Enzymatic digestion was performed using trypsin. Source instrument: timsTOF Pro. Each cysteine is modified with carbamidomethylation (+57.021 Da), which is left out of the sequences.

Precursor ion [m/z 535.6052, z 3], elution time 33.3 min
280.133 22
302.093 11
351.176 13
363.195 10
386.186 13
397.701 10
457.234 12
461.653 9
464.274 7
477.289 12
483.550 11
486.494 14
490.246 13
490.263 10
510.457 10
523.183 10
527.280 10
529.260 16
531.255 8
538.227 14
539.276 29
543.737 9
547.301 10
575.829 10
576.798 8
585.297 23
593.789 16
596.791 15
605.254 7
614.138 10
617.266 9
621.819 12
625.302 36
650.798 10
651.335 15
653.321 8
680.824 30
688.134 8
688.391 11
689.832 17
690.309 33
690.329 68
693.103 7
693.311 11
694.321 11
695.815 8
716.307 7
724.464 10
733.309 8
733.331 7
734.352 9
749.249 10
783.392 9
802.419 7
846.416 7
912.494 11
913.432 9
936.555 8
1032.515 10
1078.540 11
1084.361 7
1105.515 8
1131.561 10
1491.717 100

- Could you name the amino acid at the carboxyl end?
  K, lysine.

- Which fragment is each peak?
  y6 (802.42); y8++ +FQ (539.28); y9++ +D (596.79); y10++ +G (625.30); y12 +LE (1491.72); b10++ (621.82); y4-H2O (531.26); y7-NH3++ (457.23); y11-H2O++ (680.82)

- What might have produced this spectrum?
  ILEGDFQRPWTDK (firm)

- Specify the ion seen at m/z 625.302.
  The peak at m/z 625.302 is y10++: the last 10 residues (GDFQRPWTDK), charge 2+.

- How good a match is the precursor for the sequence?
  The calculated value is m/z 535.6071, and the resulting error is -3.5 ppm.